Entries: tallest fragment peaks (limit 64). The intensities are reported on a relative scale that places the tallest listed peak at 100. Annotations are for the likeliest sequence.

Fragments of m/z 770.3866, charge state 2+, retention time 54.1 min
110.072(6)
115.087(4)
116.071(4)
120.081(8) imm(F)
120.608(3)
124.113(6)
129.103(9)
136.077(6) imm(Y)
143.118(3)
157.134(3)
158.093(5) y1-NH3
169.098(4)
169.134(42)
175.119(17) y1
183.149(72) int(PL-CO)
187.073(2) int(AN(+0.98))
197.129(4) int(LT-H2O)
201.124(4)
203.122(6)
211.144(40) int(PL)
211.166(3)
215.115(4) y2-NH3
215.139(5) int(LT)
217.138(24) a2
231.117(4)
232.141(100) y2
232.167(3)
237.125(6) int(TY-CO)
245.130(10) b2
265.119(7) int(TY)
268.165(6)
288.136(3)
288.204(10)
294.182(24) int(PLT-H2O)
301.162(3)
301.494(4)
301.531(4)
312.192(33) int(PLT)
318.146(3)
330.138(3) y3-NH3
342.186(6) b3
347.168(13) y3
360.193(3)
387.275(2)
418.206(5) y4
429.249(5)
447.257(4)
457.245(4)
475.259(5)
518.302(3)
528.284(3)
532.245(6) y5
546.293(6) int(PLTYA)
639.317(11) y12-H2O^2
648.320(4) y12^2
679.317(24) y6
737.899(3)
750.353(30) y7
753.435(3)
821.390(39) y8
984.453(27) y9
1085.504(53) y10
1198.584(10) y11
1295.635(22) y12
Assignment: LMPLTYAAFNAN(+0.98)GR (high, 99%)
Modifications: deamidation on N12; Molecular formula: C69H106N18O20S; Calculated mass: 1538.7551 Da; Bond coverage: 12 of 13; Protein match: Flavin-dependent thymidylate synthase (thyX, A0ABY6IF17)

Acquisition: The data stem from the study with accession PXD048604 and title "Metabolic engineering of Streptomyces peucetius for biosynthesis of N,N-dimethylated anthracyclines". The sample was obtained from Streptomyces peucetius subsp. caesius. The enzyme used for digestion was trypsin. Which instrument and fragmentation? Q Exactive HF and HCD.